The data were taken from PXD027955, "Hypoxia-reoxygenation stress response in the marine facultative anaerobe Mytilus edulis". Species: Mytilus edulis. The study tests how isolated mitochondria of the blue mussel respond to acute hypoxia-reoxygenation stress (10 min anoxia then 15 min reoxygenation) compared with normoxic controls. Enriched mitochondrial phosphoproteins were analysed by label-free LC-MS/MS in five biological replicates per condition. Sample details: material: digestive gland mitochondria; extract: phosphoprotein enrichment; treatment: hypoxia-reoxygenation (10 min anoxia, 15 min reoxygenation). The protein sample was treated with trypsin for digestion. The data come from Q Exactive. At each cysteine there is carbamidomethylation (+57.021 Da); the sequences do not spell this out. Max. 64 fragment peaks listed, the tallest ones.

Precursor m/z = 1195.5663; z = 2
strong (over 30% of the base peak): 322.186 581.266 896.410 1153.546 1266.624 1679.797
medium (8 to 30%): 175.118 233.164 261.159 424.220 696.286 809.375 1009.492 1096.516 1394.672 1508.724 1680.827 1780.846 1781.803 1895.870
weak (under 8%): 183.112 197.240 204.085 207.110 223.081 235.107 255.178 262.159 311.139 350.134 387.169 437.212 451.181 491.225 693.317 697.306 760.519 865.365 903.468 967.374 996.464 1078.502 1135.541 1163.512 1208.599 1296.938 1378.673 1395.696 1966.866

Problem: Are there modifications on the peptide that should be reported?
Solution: No reportable modification.

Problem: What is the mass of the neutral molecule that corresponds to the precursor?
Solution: Take the m/z, subtract 1.00728, multiply what remains by 2, and you get 2389.118 Da.

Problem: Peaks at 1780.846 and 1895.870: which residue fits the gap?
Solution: The gap amounts to 115.024; the matching residue is aspartate (D) at residue mass 115.027.

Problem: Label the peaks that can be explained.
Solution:
175.118	y1
207.110	YA-CO internal
233.164	a2
235.107	YA internal
261.159	b2
311.139	FY internal
322.186	y2
350.134	YAD internal
424.220	b3
437.212	y3
451.181	YADT internal
581.266	y5
693.317	b6-H2O
696.286	y6
809.375	y7
865.365	b8-NH3
896.410	y8
1009.492	y9
1078.502	y10-H2O
1096.516	y10
1135.541	y11-H2O
1153.546	y11
1266.624	y12
1394.672	y13
1508.724	y14
1679.797	y16
1780.846	y17
1895.870	y18

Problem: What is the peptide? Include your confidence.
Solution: LFYADTGNNQIGSLSLDGSDFR
Estimated probability: 99%

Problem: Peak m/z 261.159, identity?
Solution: m/z 261.159 is due to b2, that is, the first 2 residues (LF), charge 1+.

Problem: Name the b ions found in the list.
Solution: b2 and b3.

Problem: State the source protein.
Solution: SRCR domain-containing protein (MEDL_61349, A0A8S3UZ69), residues 921 to 942; the same sequence is also encoded elsewhere (other genes: 1).

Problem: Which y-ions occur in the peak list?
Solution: y1, y2, y3, y5, y6, y7, y8, y9, y10, y11, y12, y13, y14, y16, y17 and y18.